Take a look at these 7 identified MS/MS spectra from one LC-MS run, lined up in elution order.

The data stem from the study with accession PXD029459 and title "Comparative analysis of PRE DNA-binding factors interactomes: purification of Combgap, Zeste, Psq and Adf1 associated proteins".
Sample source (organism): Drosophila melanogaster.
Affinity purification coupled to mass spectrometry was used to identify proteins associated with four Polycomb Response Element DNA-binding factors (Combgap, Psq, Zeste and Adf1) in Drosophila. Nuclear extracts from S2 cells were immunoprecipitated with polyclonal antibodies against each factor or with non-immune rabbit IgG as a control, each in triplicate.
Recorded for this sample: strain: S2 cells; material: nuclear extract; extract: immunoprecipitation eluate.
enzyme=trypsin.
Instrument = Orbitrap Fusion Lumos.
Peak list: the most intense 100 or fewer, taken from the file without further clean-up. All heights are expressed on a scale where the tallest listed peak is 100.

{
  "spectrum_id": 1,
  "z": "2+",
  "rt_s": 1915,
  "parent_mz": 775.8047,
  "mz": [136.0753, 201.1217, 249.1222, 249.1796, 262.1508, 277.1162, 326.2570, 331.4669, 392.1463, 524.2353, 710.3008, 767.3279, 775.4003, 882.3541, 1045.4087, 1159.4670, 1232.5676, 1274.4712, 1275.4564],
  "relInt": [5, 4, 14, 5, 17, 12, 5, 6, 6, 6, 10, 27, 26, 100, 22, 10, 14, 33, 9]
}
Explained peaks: 136.0753 Y immonium | 249.1222 a2 | 262.1508 y2 | 277.1162 b2 | 392.1463 b3 | 524.2353 y4 | 710.3008 y6 | 767.3279 y7 | 882.3541 y8 | 1045.4087 y9 | 1159.4670 y10 | 1274.4712 y11
First choice: FEDNYN(deam)GGEFDSR (confidence 99%)
Molecular formula: C66H87N17O27
Bond coverage: 8 of 12

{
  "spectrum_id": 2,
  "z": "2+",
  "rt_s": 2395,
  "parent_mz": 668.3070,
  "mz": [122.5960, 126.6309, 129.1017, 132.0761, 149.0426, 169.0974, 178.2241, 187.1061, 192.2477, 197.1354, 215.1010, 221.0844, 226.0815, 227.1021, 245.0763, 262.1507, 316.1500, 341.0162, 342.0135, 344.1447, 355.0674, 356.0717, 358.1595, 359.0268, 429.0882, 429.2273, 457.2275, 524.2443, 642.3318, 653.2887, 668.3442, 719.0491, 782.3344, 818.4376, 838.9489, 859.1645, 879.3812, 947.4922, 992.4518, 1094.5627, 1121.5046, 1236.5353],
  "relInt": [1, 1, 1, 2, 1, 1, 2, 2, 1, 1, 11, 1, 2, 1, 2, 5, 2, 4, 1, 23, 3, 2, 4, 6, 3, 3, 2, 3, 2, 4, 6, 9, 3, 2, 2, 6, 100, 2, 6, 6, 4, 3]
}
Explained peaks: 187.1061 a2 | 215.1010 b2 | 227.1021 PE internal | 245.0763 DE internal | 262.1507 y2 | 316.1500 a3 | 344.1447 b3 | 358.1595 DEL internal | 457.2275 b4 | 524.2443 y4 | 653.2887 y5 | 782.3344 y6 | 879.3812 y7 | 992.4518 y8 | 1121.5046 y9 | 1236.5353 y10
First choice: VDELPEEFDSR (confidence 99%)
Molecular formula: C57H86N14O23
Bond coverage: 8 of 10

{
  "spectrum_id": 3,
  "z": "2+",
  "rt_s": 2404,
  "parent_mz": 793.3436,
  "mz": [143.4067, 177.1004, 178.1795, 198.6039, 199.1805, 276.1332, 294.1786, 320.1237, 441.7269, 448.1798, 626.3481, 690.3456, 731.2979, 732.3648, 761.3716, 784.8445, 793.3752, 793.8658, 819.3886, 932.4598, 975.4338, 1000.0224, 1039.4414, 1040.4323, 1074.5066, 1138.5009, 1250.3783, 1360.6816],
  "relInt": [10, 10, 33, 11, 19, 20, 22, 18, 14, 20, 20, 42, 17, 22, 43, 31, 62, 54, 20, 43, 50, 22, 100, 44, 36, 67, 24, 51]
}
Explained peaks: 294.1786 y2 | 320.1237 b3 | 448.1798 b4 | 732.3648 y6 | 975.4338 y8-CH4SO | 1039.4414 y8 | 1074.5066 y9-CH4SO | 1138.5009 y9
First choice: DGFQVC(cam)M(ox)DVSHFK (confidence 85%)
Molecular formula: C68H100N18O22S2
Bond coverage: 5 of 12

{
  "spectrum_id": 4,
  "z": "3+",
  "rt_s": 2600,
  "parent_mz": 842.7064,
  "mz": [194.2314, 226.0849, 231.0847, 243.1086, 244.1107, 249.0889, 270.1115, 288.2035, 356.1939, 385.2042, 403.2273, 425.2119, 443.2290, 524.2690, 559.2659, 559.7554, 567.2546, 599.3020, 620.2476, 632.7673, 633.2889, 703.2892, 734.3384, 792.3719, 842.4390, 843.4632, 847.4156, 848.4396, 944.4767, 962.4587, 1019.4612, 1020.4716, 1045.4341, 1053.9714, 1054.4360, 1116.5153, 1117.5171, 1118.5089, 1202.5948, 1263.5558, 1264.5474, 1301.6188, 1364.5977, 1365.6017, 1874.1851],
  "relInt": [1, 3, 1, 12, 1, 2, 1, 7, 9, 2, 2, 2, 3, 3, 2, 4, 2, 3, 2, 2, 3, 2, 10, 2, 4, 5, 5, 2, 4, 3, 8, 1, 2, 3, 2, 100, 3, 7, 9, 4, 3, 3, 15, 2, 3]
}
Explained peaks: 226.0849 b2-NH3 | 243.1086 b2 | 244.1107 b2 isotope | 249.0889 TM(ox) internal | 270.1115 PGD internal | 288.2035 y2 | 356.1939 b3 | 403.2273 y3 | 425.2119 b4-H2O | 443.2290 b4 | 633.2889 y5 | 734.3384 y6 | 847.4156 y7 | 962.4587 y8 | 1019.4612 y9 | 1020.4716 y9 isotope | 1045.4341 b10-NH3 | 1116.5153 y10 | 1117.5171 y10 isotope | 1263.5558 y11 | 1364.5977 y12 | 1365.6017 y12 isotope
First choice: NQISVGSC(cam)SEVTM(ox)PGDITDDDLR via the M+1 peak (confidence 99%)
Molecular formula: C100H165N29O43S2
Bond coverage: 13 of 22

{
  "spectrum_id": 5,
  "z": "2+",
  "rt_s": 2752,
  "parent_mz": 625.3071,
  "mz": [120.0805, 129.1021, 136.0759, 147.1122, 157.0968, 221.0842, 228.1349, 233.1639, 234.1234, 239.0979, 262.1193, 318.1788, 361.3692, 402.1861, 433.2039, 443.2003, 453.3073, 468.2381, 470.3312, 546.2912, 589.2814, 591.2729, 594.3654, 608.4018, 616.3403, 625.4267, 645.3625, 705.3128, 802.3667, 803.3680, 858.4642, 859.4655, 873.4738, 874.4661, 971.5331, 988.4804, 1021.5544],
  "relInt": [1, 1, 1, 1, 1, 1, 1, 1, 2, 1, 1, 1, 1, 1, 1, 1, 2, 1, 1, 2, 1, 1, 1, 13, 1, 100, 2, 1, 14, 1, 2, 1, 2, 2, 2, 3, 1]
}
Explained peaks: 120.0805 F immonium | 129.1021 y1-H2O | 147.1122 y1 | 234.1234 a2 | 262.1193 b2 | 318.1788 y3 | 433.2039 y4 | 546.2912 y5 | 645.3625 y6 | 873.4738 y8 | 988.4804 y9
First choice: NFDDLVIN(deam)NGK (confidence 90%) / NFDDLVINN(deam)GK (confidence 10%)
Same sequence; the site is what is uncertain.
Molecular formula: C54H84N14O20
Bond coverage: 7 of 10

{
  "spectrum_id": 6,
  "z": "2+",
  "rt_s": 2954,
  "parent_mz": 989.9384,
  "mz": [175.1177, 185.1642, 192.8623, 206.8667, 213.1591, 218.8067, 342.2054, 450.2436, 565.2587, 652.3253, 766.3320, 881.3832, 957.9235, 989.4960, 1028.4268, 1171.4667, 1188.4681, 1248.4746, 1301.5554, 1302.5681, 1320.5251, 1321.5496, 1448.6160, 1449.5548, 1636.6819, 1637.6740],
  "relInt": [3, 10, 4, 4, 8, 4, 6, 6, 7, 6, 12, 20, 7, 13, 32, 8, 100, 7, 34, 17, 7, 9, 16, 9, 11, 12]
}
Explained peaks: 175.1177 y1 | 185.1642 a2 | 213.1591 b2 | 342.2054 b3 | 450.2436 y3 | 766.3320 y12-H2O^2 | 881.3832 y7 | 1028.4268 y8 | 1171.4667 y9-NH3 | 1188.4681 y9 | 1301.5554 y10 | 1302.5681 y10 isotope | 1448.6160 y11 | 1636.6819 y13 | 1637.6740 y13 isotope
First choice: VLESTM(ox)IC(cam)FDNSDFQR via the M+1 peak (confidence 99%)
Molecular formula: C83H128N22O30S2
Bond coverage: 9 of 15

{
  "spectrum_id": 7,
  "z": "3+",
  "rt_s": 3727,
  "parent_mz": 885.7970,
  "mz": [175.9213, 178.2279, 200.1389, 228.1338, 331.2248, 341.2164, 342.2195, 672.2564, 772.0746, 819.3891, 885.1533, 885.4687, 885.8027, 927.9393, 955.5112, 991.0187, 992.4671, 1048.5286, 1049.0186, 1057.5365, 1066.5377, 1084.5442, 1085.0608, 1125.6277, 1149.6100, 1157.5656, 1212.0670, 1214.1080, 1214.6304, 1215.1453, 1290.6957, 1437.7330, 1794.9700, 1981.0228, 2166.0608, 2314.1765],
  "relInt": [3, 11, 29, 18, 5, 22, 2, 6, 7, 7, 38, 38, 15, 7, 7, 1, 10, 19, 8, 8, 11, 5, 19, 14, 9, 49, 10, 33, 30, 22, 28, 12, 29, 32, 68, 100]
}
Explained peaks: 200.1389 a2 | 228.1338 b2 | 341.2164 b3 | 342.2195 b3 isotope | 885.4687 precursor^3 | 885.8027 precursor^3 isotope | 927.9393 b17^2 | 955.5112 y17^2 | 991.0187 y18^2 | 1048.5286 b19^2 | 1157.5656 y21^2 | 1214.1080 y22^2 | 1290.6957 y11 | 1794.9700 y16 | 1981.0228 y18 | 2314.1765 y21
First choice: NLLFADADGATKFPDYDKLEVALK via the M+1 peak (confidence 90%)
Molecular formula: C122H188N28O38
Bond coverage: 8 of 23